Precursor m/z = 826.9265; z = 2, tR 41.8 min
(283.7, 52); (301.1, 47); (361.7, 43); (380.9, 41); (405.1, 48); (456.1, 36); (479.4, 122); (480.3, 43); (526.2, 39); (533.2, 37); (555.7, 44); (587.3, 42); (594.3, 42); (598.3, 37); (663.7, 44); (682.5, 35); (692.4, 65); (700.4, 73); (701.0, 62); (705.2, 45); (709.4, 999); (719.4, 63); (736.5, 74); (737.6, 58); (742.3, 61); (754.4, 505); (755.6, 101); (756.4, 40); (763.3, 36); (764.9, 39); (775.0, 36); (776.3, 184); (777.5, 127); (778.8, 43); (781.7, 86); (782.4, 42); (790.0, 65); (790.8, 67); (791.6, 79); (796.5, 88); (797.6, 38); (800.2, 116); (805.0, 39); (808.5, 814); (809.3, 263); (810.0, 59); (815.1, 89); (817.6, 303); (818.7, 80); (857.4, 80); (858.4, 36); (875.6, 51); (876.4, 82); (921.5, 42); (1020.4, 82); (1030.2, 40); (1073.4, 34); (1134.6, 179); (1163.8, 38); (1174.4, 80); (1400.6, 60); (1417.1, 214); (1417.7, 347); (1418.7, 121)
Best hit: TK[Label:13C(6)]PWNYTYNPQTK[Label:13C(6)] - 0.99
Formula: C64[13C]12H109N19O22
Mass error: -0.8 ppm
Share of listed intensity explained: 39%
Bonds covered: 6 of 12
Protein match: Glycogenin-1 (Gyg1, Q9R062)
Residues the ladder does not order: P3-W4, T7-N9, P10-K13
Annotated peaks:
(283.7, 52) (none); (301.1, 47) (none); (361.7, 43) (none); (380.9, 41) (none); (405.1, 48) (none); (456.1, 36) (none); (479.4, 122) (y4); (480.3, 43) (y4 isotope); (526.2, 39) (none); (533.2, 37) (none); (555.7, 44) (none); (587.3, 42) (none); (594.3, 42) (none); (598.3, 37) (none); (663.7, 44) (none); (682.5, 35) (none); (692.4, 65) (none); (700.4, 73) (none); (701.0, 62) (none); (705.2, 45) (none); (709.4, 999) (y11++); (719.4, 63) (none); (736.5, 74) (none); (737.6, 58) (none); (742.3, 61) (none); (754.4, 505) (none); (755.6, 101) (none); (756.4, 40) (none); (763.3, 36) (none); (764.9, 39) (none); (775.0, 36) (none); (776.3, 184) (y12++); (777.5, 127) (none); (778.8, 43) (none); (781.7, 86) (none); (782.4, 42) (none); (790.0, 65) (none); (790.8, 67) (none); (791.6, 79) (none); (796.5, 88) (b6); (797.6, 38) (b6 isotope); (800.2, 116) (none); (805.0, 39) (none); (808.5, 814) (none); (809.3, 263) (none); (810.0, 59) (none); (815.1, 89) (none); (817.6, 303) (parent-H2O++); (818.7, 80) (none); (857.4, 80) (y7); (858.4, 36) (y7 isotope); (875.6, 51) (none); (876.4, 82) (none); (921.5, 42) (none); (1020.4, 82) (y8); (1030.2, 40) (none); (1073.4, 34) (none); (1134.6, 179) (y9); (1163.8, 38) (none); (1174.4, 80) (b9); (1400.6, 60) (y11-NH3); (1417.1, 214) (none); (1417.7, 347) (y11); (1418.7, 121) (y11 isotope)

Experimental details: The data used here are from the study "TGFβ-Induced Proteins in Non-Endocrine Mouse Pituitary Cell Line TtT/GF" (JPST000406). The sample under study is from Mus musculus. Peptides were produced with trypsin as the protease. Spectra from LTQ Orbitrap. MS2 resolution: low (0.5 m/z tolerance).